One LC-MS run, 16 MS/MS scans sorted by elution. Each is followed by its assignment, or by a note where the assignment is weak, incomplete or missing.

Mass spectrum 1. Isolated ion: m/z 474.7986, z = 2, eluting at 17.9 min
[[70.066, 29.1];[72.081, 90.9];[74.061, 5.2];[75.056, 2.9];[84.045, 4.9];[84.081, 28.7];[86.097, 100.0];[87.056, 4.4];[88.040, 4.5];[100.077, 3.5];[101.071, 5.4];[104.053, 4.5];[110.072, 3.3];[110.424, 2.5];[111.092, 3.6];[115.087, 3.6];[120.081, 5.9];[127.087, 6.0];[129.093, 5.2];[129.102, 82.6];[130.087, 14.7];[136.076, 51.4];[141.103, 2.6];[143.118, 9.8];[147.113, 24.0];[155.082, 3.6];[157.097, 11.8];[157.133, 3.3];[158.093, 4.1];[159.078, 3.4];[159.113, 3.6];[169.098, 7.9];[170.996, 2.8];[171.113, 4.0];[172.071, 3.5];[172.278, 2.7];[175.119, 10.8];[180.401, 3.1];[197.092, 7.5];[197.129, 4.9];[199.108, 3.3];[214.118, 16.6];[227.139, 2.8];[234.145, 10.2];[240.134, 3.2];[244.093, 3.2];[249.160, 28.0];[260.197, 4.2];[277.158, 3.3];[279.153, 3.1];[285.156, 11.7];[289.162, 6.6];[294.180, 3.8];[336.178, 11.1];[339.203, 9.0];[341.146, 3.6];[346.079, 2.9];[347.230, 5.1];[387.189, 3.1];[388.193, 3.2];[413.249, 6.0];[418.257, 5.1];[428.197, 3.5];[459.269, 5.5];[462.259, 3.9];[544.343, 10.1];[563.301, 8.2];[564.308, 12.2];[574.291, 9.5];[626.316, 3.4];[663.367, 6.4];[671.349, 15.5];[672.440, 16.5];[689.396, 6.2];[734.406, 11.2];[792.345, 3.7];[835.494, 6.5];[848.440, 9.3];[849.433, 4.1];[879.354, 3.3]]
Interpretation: LYKGNIIK - toss-up
Marked peaks: 147.113 -> y1 | 260.197 -> y2 | 544.343 -> y5 | 672.440 -> y6 | 835.494 -> y7 | 418.257 -> y7++ | 277.158 -> b2 | 689.396 -> b6 | 129.102 -> y1-H2O | 130.087 -> y1-NH3 | 249.160 -> a2 | 413.249 -> int(KGNI) | 84.081 -> imm K-NH3 | 86.097 -> imm L/I | 87.056 -> imm N | 136.076 -> imm Y
Another precursor seems to contribute: VNAVTDISK, 2+, precursor 473.77. Ions: 214.118 -> b2 | 234.145 -> y2 | 285.156 -> b3 | 347.230 -> y3 | 462.259 -> y4 | 563.301 -> y5

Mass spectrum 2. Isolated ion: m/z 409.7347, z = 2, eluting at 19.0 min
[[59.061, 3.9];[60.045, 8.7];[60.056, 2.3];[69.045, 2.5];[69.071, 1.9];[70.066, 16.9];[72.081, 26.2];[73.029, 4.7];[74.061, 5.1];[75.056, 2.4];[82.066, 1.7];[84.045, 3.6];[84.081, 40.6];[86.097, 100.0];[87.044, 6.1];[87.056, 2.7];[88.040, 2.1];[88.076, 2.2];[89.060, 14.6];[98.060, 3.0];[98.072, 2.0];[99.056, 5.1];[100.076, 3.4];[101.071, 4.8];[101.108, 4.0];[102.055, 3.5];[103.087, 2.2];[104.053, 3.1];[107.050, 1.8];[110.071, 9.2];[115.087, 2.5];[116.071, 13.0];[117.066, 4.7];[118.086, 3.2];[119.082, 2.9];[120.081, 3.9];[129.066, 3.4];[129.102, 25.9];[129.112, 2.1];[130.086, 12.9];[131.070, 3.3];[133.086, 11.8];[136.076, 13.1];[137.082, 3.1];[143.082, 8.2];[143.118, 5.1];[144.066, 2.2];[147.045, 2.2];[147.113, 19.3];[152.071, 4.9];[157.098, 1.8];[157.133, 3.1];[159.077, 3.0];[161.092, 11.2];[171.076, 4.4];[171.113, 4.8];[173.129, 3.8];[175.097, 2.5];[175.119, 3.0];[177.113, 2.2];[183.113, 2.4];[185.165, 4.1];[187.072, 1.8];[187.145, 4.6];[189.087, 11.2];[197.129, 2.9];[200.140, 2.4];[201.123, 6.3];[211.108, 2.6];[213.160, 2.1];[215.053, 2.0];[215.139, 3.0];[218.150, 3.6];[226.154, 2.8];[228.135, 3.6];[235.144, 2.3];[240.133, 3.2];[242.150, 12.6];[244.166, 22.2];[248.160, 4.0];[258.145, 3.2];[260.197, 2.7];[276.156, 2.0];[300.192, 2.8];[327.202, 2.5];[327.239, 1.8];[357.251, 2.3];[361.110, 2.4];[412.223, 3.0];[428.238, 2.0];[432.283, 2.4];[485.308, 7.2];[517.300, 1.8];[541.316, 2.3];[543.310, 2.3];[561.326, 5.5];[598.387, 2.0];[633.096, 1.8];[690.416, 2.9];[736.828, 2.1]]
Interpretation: STLLQEK - toss-up; alternatively GSLETLAK - long shot
The evidence is split between these peptides.
Marked peaks for the leading candidate: 147.113 -> y1 | 276.156 -> y2 | 517.300 -> y4 | 189.087 -> b2 | 543.310 -> b5 | 129.102 -> y1-H2O | 130.086 -> y1-NH3 | 258.145 -> y2-H2O | 171.076 -> b2-H2O | 60.045 -> a1 | 161.092 -> a2 | 74.061 -> imm T | 84.045 -> imm E-H2O | 84.081 -> imm K-NH3 | 86.097 -> imm L/I | 101.071 -> imm Q | 101.108 -> imm K | 102.055 -> imm E

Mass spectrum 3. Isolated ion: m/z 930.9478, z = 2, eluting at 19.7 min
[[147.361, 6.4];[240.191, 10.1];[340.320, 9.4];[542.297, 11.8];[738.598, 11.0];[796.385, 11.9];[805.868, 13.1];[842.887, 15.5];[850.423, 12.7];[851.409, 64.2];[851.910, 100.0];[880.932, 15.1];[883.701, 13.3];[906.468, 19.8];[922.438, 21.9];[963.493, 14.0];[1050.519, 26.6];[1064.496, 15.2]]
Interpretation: unidentified

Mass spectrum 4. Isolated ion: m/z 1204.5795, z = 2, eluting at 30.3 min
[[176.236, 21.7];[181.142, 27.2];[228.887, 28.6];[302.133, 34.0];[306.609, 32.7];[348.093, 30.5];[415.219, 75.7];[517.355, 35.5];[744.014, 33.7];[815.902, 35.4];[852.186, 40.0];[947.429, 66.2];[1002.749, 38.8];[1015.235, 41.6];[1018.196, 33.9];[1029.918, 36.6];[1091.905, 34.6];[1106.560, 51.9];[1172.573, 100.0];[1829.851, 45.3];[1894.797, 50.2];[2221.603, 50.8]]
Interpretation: unassigned

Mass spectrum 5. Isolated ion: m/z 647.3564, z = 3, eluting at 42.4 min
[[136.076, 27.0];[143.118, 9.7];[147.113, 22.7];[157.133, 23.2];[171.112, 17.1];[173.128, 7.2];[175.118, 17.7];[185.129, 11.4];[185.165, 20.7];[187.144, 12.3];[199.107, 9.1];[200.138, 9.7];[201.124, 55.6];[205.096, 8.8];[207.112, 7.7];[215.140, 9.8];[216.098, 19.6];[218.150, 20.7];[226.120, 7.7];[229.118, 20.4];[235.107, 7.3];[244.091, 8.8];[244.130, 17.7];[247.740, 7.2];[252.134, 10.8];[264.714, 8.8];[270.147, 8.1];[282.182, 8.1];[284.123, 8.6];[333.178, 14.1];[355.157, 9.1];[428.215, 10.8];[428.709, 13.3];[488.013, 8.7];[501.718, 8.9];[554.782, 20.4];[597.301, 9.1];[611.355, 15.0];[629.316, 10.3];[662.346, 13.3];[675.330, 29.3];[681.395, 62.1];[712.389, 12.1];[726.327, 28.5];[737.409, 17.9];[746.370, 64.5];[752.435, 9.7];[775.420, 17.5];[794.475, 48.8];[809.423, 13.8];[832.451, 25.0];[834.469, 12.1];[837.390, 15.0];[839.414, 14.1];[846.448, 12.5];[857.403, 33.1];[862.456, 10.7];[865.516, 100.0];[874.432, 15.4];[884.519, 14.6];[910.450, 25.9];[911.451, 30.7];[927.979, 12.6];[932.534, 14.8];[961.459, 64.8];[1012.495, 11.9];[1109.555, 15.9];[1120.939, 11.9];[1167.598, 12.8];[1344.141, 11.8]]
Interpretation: no confident match

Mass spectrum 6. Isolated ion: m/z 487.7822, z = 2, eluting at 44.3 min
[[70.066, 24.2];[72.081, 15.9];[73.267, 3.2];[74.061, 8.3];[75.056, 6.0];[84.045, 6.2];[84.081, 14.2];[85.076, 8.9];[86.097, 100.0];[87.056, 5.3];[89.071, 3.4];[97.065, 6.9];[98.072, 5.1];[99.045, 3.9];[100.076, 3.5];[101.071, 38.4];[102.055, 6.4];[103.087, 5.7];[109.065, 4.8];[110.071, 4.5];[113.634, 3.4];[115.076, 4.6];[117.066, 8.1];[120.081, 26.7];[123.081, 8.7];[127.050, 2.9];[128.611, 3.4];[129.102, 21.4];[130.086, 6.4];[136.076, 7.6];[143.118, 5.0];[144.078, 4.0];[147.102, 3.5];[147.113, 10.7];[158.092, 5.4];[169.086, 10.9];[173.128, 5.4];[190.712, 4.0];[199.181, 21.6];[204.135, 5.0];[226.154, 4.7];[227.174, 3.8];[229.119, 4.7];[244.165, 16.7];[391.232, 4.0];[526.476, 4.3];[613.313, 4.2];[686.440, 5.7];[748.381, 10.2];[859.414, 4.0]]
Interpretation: LLDLEFPK - toss-up
Marked peaks: 147.113 -> y1 | 244.165 -> y2 | 391.232 -> y3 | 748.381 -> y6 | 227.174 -> b2 | 129.102 -> y1-H2O | 130.086 -> y1-NH3 | 226.154 -> y2-H2O | 199.181 -> a2 | 229.119 -> int(LD) | 70.066 -> imm P | 84.045 -> imm E-H2O | 84.081 -> imm K-NH3 | 86.097 -> imm L/I | 102.055 -> imm E | 120.081 -> imm F

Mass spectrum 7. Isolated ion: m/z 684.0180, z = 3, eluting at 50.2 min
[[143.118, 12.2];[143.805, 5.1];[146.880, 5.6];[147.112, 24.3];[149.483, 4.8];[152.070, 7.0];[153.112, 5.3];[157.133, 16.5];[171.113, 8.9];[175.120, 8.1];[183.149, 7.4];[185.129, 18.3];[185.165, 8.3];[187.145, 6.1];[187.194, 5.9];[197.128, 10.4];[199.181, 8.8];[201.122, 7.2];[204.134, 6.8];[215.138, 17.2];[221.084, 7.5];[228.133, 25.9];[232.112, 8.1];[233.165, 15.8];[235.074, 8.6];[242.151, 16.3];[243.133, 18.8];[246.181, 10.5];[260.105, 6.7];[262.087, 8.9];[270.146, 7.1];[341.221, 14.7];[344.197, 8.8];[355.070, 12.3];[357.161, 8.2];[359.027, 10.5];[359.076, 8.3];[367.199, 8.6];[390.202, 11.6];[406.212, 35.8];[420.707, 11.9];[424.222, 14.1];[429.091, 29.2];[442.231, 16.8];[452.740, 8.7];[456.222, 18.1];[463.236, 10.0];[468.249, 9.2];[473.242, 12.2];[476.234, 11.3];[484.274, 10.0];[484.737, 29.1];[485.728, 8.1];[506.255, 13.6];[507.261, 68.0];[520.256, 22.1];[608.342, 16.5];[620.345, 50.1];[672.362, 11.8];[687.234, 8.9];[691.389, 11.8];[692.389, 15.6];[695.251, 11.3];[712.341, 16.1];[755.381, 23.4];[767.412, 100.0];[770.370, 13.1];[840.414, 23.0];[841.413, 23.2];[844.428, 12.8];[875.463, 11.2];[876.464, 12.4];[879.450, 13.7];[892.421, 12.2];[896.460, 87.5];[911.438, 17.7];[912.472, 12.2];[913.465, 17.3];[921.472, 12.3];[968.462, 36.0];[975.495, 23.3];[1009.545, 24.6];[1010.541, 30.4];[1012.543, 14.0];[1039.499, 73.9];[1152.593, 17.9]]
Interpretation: none found

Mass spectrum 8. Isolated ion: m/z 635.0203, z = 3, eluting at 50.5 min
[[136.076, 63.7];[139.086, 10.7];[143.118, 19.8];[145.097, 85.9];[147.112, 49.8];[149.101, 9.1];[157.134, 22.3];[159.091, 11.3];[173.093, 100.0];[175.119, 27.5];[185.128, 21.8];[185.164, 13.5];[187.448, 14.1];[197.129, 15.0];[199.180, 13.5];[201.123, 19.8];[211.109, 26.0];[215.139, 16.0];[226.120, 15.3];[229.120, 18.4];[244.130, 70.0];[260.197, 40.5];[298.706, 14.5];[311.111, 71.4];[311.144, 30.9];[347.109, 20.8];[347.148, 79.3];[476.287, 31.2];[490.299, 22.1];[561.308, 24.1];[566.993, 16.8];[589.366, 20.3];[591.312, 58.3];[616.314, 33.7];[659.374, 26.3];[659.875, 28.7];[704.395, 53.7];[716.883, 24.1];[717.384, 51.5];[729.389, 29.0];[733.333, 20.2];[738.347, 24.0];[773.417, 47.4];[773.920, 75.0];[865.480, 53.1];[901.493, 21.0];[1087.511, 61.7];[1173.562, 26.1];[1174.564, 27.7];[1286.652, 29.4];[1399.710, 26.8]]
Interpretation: no peptide assigned

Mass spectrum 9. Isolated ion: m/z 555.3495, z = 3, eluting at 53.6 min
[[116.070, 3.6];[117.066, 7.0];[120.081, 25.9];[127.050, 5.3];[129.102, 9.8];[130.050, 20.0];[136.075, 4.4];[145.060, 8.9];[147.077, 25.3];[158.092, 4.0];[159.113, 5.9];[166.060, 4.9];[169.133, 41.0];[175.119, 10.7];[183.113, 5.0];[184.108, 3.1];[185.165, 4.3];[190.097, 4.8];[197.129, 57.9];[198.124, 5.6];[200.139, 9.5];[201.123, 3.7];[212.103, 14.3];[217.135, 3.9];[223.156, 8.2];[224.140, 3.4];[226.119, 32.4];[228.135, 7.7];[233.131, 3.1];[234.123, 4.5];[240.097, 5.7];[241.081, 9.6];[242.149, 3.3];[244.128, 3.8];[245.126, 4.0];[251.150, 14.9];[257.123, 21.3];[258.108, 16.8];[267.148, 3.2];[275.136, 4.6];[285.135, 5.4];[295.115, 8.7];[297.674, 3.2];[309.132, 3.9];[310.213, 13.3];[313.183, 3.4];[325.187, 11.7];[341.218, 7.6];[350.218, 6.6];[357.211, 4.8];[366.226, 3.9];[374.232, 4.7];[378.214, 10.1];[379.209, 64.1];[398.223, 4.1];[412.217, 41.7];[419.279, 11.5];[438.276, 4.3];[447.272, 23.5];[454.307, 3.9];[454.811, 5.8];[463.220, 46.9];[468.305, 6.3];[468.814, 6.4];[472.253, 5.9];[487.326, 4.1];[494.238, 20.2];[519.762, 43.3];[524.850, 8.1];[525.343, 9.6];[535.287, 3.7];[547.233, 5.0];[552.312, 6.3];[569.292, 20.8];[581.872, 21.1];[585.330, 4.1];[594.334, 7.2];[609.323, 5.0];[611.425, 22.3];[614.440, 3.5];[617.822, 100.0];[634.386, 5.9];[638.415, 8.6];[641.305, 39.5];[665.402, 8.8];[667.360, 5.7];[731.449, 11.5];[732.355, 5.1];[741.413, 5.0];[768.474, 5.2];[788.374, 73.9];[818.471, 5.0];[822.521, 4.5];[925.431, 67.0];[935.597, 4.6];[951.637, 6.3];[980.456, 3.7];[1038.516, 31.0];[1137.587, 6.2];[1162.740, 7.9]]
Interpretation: no reliable match

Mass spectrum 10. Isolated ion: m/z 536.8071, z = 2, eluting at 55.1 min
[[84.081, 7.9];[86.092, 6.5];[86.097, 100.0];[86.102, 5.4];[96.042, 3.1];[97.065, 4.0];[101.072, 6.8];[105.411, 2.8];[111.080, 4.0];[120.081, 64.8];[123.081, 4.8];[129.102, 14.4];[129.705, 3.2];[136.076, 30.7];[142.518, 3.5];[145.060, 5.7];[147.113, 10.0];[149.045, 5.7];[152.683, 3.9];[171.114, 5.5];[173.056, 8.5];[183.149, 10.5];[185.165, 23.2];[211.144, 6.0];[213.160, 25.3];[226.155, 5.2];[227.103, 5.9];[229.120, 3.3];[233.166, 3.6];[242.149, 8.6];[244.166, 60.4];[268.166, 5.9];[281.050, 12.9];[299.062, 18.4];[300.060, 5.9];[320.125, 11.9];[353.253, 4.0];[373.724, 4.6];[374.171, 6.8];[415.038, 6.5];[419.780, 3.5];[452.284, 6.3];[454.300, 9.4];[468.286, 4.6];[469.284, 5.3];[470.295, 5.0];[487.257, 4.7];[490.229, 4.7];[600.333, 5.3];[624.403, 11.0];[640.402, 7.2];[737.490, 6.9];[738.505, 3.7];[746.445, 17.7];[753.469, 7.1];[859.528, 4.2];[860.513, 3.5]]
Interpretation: DLIKLMDPK - likely
Marked peaks: 147.113 -> y1 | 244.166 -> y2 | 490.229 -> y4 | 229.120 -> b2 | 470.295 -> b4 | 129.102 -> y1-H2O | 226.155 -> y2-H2O | 452.284 -> b4-H2O | 84.081 -> imm K-NH3 | 86.097 -> imm L/I

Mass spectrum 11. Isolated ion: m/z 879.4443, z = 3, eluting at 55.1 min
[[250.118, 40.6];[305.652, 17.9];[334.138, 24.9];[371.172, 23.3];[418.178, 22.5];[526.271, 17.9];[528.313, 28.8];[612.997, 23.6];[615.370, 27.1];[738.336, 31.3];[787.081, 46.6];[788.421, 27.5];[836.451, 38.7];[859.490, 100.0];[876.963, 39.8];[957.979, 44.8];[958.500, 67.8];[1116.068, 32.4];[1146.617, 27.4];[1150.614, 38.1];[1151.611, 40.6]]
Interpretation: unassigned

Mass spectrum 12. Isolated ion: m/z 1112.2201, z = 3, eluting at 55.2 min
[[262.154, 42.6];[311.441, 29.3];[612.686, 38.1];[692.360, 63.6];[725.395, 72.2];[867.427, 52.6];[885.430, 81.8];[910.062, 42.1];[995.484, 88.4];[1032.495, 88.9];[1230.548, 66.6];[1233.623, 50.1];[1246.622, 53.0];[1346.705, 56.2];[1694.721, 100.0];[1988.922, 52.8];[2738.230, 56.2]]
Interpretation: VKQELTEYELIPEDWGGTTIFC[Carbamidomethyl]PVSAHSK - toss-up
Marked peaks: 725.395 -> y7 | 885.430 -> y8 | 1032.495 -> y9 | 1246.622 -> y11 | 1988.922 -> y18 | 1233.623 -> b10 | 1346.705 -> b11 | 867.427 -> y8-H2O

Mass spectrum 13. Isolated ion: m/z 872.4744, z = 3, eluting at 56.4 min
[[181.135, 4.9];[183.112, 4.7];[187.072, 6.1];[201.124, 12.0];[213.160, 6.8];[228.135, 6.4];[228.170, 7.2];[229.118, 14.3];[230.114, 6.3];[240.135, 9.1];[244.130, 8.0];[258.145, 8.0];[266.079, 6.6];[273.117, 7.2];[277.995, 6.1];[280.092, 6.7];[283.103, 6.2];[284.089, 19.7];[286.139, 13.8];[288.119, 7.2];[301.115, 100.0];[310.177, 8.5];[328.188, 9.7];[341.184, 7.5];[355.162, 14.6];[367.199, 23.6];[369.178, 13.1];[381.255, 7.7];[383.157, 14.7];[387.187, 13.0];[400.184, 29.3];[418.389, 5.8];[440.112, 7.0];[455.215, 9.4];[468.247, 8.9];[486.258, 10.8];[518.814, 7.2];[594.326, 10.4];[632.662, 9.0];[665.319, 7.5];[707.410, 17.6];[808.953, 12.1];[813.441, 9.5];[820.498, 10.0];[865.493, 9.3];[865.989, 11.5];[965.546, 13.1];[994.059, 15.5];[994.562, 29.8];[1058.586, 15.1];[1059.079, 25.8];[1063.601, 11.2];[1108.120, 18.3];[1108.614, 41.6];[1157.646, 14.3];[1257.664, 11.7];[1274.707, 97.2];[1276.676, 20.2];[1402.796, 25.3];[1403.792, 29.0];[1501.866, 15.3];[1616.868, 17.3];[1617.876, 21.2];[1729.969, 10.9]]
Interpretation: unidentified

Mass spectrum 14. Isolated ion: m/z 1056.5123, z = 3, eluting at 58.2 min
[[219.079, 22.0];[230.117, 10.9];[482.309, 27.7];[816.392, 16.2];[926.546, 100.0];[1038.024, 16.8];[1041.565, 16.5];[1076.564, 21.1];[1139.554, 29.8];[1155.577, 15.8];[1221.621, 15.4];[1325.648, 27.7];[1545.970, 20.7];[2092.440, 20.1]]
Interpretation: AM[Oxidation]WIFYEHPETTFDDVKDPFTVPPLR - toss-up
Marked peaks: 482.309 -> y4 | 926.546 -> y8 | 1041.565 -> y9 | 1325.648 -> y22++ | 219.079 -> b2

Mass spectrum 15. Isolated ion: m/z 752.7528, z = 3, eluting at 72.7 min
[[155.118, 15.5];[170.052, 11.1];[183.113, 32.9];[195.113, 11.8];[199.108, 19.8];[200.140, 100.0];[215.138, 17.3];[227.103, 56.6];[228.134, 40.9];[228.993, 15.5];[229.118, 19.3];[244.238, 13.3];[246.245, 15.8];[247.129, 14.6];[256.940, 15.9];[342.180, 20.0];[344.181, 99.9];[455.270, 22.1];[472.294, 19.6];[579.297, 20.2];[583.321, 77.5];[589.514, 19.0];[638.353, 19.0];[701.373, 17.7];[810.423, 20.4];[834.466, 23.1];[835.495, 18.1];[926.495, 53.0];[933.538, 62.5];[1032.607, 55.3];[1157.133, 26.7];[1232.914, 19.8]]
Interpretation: no confident match

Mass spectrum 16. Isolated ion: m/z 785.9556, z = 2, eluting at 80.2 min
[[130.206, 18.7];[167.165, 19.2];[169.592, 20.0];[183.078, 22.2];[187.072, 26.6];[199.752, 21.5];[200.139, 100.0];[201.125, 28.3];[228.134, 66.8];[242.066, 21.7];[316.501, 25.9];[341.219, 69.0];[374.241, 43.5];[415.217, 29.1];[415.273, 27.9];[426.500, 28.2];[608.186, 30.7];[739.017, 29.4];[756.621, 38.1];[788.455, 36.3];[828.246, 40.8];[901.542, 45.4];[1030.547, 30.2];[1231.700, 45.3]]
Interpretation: NLLSEILSDVIVQK - likely
Marked peaks: 374.241 -> y3 | 788.455 -> y7 | 901.542 -> y8 | 228.134 -> b2 | 341.219 -> b3 | 200.139 -> a2 | 201.125 -> int(LS) | 415.217 -> int(LSDV)

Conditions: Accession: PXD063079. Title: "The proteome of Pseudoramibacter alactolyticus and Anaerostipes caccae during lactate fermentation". Species in the dataset: Anaerostipes caccae and Pseudoramibacter alactolyticus. Experimental condition: material: cells; time: mid-exponential phase. Proteolytic enzyme: trypsin. Instrument: Q Exactive, HCD.